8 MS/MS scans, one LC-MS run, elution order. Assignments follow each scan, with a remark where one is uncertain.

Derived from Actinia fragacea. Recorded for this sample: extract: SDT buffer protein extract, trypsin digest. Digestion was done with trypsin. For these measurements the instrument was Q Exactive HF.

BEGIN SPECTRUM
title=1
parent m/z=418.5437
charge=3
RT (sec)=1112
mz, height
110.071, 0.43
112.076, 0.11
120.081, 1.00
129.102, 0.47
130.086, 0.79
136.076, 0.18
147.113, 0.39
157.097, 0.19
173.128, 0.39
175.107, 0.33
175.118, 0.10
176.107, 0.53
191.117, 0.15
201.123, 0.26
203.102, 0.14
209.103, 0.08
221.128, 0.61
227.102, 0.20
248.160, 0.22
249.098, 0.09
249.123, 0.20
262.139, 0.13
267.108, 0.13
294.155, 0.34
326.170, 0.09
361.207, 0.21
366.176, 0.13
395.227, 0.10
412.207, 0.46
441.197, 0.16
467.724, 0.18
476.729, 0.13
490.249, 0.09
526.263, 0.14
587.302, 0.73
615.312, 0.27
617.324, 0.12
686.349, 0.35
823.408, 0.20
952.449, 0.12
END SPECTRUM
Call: TTVEHAGYFTK
Conf.: secure
Elemental formula: C57H84N14O18; Calculated mass: 1252.6088 Da; Observed mass: 1252.609 Da; Cleavage: one end was not made by the enzyme; Residues whose order the peaks leave open: G7-Y8
Annotation:
mz,ion
120.08,F immonium
130.09,y1-NH3
221.13,int FT-CO
129.10,y1-H2O
412.21,y7++
110.07,H immonium
173.13,int TV-CO
147.11,y1
686.35,y6
175.11,a2
615.31,y5
201.12,int TV
248.16,y2
249.12,int FT
823.41,y7
467.72,y8-H2O++
136.08,Y immonium
203.10,b2
526.26,y9++
267.11,int EH
366.18,int VEH
476.73,y8++
952.45,y8
395.23,y3
249.10,int EH-H2O
209.10,int HA

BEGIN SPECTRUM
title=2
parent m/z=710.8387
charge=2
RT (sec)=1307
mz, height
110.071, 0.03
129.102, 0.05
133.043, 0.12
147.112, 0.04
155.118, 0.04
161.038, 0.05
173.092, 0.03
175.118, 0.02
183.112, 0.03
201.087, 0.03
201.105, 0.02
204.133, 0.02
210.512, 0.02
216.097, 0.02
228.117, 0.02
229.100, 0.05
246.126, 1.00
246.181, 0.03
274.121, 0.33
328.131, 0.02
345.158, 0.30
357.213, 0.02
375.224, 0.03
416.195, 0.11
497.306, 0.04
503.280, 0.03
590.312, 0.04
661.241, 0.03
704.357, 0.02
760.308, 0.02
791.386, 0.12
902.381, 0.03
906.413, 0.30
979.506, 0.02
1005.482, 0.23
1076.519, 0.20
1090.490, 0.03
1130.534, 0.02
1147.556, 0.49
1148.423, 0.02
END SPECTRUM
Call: C(cam)IAAVDSNSQEVK
Conf.: secure
Elemental formula: C57H97N17O23S; Calculated mass: 1419.6664 Da; Observed mass: 1419.663 Da; Cleavage: one end was not made by the enzyme; Residues whose order the peaks leave open: C1-I2
Annotation:
mz,ion
246.13,a2
1147.56,y11
274.12,b2
906.41,y8
345.16,b3
1005.48,y9
1076.52,y10
133.04,a1
791.39,y7
416.20,b4
129.10,y1-H2O
590.31,y5
147.11,y1
246.18,y2
503.28,y4
375.22,y3
1130.53,y11-NH3
216.10,int SQ
357.21,y3-H2O
704.36,y6

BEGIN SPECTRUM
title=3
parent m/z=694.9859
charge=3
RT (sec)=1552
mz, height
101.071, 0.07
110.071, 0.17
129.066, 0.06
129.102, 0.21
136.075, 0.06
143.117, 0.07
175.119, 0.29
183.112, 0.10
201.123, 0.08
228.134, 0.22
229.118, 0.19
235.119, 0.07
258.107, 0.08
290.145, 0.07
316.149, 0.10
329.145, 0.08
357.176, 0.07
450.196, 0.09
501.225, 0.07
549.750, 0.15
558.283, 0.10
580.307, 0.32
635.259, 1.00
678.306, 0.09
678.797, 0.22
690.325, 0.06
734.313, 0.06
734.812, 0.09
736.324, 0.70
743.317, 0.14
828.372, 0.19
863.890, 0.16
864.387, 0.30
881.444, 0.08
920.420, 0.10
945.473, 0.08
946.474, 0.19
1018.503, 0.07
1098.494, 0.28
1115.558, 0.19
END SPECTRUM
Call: GAVEAGVE(me)GSNPHQPGYEDR
Conf.: outside chance
Observed mass: 2081.936 Da
Annotation:
mz,ion
736.32,y6
864.39,y7
175.12,y1
1098.49,y9
678.80,y12++
228.13,b3
229.12,int VE
828.37,y15++
110.07,H immonium
863.89,y16++
549.75,y9++
201.12,int VE-CO
258.11,int EAG
290.15,y2
501.23,y8++
235.12,int PH
357.18,b4
101.07,a2
129.07,b2
136.08,Y immonium

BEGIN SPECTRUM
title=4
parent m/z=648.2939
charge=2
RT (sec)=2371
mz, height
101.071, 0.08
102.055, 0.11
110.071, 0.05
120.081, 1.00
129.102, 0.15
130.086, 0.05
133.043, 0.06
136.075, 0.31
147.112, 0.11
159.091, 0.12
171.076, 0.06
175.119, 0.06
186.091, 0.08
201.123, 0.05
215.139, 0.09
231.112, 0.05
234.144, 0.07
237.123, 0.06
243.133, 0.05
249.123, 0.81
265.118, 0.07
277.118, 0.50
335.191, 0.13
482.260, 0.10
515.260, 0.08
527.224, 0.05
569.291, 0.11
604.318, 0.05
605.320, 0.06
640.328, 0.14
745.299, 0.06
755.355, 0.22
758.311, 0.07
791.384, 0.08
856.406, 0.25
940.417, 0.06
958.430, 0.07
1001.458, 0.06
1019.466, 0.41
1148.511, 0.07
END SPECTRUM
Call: FEYTDASFTSK
Conf.: secure
Elemental formula: C59H82N12O21; Calculated mass: 1294.5717 Da; Observed mass: 1294.573 Da; Cleavage: one end was not made by the enzyme; Residues whose order the peaks leave open: none
Annotation:
mz,ion
120.08,F immonium
249.12,a2
277.12,b2
1019.47,y9
136.08,Y immonium
856.41,y8
755.36,y7
129.10,y1-H2O
640.33,y6
335.19,y3
102.06,E immonium
569.29,y5
147.11,y1
482.26,y4
1148.51,y10
234.14,y2
265.12,int YT
237.12,int YT-CO
1001.46,y9-H2O
130.09,y1-NH3

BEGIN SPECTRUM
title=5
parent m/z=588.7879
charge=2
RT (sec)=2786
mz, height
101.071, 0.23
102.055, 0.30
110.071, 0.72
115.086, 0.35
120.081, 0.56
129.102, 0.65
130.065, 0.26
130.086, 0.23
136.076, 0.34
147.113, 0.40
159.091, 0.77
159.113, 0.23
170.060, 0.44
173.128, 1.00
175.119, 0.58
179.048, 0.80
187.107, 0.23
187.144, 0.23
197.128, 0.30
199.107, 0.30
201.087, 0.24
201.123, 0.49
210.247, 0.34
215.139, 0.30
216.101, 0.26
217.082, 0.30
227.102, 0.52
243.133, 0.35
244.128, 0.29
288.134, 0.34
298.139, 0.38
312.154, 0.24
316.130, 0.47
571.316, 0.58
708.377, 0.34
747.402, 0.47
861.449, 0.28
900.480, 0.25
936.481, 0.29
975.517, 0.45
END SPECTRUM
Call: WENPELNFK
Conf.: favoured
Observed mass: 1175.561 Da
Annotation:
mz,ion
159.09,W immonium
129.10,y1-H2O
120.08,F immonium
747.40,y6
316.13,b2
147.11,y1
288.13,a2
102.06,E immonium
861.45,y7
130.09,y1-NH3

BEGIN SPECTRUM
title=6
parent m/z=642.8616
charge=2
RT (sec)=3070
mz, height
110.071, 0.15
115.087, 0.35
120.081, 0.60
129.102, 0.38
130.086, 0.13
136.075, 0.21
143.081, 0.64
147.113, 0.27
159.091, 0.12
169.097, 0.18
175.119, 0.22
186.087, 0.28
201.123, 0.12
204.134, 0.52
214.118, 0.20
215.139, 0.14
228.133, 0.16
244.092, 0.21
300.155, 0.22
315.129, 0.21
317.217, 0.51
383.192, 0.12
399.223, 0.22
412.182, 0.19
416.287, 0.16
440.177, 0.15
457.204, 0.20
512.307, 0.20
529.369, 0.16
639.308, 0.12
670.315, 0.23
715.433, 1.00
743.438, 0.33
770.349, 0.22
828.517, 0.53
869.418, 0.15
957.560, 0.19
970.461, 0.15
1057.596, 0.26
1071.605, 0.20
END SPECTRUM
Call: AAANEIGELVIGK
Conf.: secure
Elemental formula: C56H97N15O19; Calculated mass: 1283.7085 Da; Observed mass: 1283.709 Da; Cleavage: one end was not made by the enzyme; Residues whose order the peaks leave open: G7-E8
Annotation:
mz,ion
715.43,y7
143.08,b2
828.52,y8
204.13,y2
317.22,y3
129.10,y1-H2O
115.09,a2
186.09,int AN
147.11,y1
399.22,int GELV
300.16,int EIG
244.09,int NE
315.13,int ANE
457.20,b5
214.12,b3
1071.61,y10
957.56,y9
416.29,y4
529.37,y5
440.18,b5-NH3
130.09,y1-NH3

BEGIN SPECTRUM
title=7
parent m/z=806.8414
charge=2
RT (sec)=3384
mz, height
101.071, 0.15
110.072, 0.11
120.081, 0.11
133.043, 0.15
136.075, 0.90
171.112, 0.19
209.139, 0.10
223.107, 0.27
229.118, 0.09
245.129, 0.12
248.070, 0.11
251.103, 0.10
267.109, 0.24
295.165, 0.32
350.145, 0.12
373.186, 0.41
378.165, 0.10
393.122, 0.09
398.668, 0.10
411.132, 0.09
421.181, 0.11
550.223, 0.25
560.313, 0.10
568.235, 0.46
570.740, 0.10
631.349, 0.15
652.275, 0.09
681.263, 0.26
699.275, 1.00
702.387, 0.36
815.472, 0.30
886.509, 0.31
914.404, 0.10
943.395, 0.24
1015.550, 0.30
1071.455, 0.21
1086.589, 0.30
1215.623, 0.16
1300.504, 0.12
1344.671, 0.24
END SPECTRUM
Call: EHTAEMPFQC(cam)SYL
Conf.: secure
Elemental formula: C70H101N17O23S2; Calculated mass: 1611.6698 Da; Observed mass: 1611.668 Da; Cleavage: one end was not made by the enzyme; Residues whose order the peaks leave open: E1-H2, T3-E5, C10-S11, Y12-L13
Annotation:
mz,ion
699.28,b6
136.08,Y immonium
568.24,b5
373.19,int PFQ
295.17,y2
223.11,int SY-CO
681.26,b6-H2O
550.22,b5-H2O
267.11,b2
943.40,b8
1071.46,b9
101.07,Q immonium
133.04,C(cam) immonium
245.13,int PF
350.15,b6++
1300.50,b11-H2O
120.08,F immonium
110.07,H immonium
248.07,int C(cam)S
421.18,b4-H2O
914.40,y7
398.67,b7++
251.10,int SY
411.13,int C(cam)SY
393.12,int C(cam)SY-H2O
652.28,y5-H2O

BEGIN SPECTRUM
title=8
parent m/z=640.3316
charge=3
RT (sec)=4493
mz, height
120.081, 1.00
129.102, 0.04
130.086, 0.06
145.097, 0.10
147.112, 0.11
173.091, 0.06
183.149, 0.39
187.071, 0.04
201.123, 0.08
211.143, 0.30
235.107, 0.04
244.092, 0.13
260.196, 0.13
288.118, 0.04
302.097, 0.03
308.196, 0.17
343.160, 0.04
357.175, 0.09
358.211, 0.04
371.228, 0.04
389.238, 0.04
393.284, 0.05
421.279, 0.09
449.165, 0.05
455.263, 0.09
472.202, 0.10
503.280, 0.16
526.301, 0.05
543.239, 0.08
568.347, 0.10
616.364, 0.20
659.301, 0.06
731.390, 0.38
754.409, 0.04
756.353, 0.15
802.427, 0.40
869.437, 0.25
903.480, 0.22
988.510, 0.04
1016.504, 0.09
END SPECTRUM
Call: not identified
Observed mass: 1917.973 Da